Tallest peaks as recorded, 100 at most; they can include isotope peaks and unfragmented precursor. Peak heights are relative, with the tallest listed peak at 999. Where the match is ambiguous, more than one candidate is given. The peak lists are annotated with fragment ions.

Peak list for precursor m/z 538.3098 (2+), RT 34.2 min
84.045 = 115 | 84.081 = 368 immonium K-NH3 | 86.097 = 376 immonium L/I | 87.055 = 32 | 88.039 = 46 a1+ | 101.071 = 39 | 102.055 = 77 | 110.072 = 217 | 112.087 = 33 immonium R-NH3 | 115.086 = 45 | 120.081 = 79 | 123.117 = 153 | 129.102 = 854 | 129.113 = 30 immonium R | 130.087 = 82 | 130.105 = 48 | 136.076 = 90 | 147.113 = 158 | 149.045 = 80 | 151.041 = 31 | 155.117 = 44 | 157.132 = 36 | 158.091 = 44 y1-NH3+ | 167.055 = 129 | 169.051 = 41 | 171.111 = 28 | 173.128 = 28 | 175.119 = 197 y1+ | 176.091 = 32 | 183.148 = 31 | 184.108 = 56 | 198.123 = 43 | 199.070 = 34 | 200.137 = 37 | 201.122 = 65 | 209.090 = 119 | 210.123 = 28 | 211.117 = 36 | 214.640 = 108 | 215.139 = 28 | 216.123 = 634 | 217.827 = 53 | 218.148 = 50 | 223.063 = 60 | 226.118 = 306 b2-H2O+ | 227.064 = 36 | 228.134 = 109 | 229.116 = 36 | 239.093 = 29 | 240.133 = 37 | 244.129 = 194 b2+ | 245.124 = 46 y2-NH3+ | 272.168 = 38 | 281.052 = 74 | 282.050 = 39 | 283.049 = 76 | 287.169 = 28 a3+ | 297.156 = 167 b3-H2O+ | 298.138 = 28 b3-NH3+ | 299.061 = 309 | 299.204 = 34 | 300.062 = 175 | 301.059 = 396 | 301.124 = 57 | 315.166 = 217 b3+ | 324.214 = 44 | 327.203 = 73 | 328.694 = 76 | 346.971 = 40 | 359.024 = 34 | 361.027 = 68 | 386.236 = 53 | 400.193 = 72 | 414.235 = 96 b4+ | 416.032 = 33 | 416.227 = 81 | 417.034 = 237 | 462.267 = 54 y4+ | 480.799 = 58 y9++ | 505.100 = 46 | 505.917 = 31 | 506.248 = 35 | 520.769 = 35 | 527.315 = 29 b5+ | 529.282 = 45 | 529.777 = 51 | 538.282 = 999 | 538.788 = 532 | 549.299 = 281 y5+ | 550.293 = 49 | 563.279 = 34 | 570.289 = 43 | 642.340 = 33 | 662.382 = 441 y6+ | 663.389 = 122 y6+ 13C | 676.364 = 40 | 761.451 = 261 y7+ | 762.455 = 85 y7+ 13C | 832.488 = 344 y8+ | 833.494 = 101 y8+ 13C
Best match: DKAVLSSLSR
Chance of being right: 99%
Molecular formula: C45H82N14O16
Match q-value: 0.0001
Protein: HECT domain E3 ubiquitin protein ligase 4 (Hectd4, E9Q2E4)
Taxon: Mus musculus
Order taken from the database: S7-S9

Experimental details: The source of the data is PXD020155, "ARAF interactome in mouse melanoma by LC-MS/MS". Sample source (organism): Mus musculus. Sample details: strain: NRAS-mutated mouse melanoma cells; material: cultured melanoma cells; medium: HAM F-12 with 10% fetal bovine serum; extract: anti-ARAF immunoprecipitation, on-bead tryptic digest. Proteolytic enzyme: trypsin. Acquisition details: instrument Q Exactive HF-X, fragmentation HCD.